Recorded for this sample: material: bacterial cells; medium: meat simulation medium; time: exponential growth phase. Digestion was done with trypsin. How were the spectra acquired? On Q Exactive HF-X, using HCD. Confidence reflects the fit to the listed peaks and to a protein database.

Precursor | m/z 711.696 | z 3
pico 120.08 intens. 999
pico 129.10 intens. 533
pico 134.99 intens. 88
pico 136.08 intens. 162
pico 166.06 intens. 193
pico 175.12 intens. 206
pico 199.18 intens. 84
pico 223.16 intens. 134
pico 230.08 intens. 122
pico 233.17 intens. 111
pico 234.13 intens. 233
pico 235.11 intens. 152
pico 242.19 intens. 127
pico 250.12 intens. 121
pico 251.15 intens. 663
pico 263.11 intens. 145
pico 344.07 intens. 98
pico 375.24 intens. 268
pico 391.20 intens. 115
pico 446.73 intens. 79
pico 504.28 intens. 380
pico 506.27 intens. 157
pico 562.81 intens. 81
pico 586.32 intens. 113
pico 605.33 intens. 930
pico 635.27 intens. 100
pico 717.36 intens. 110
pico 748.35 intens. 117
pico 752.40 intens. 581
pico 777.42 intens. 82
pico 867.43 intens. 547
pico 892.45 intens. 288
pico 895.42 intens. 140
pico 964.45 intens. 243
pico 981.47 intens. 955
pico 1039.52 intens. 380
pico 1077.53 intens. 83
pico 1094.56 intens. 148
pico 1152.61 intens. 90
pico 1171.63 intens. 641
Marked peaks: 175.12: y1, 375.24: y3, 504.28: y4, 605.33: y5, 752.40: y6, 867.43: y7, 981.47: y8, 1094.56: y9, 242.19: b2, 777.42: b7, 892.45: b8, 446.73: b8^2, 1039.52: b9, 1152.61: b10, 964.45: y8-17, 1077.53: y9-17, 230.08: internal-ND, 235.11: internal-YA, 263.11: internal-DF, 120.08: imm. F, 136.08: imm. Y
Leading candidate: IKYATAEDFLNDFTESLR (almost certain)
Calculated mass: 2132.0426 Da; Bonds covered: 11 of 17; Neutral mass: 2132.066 Da; Residues whose order the peaks leave open: I1-K2, Y3-E7, S16-L17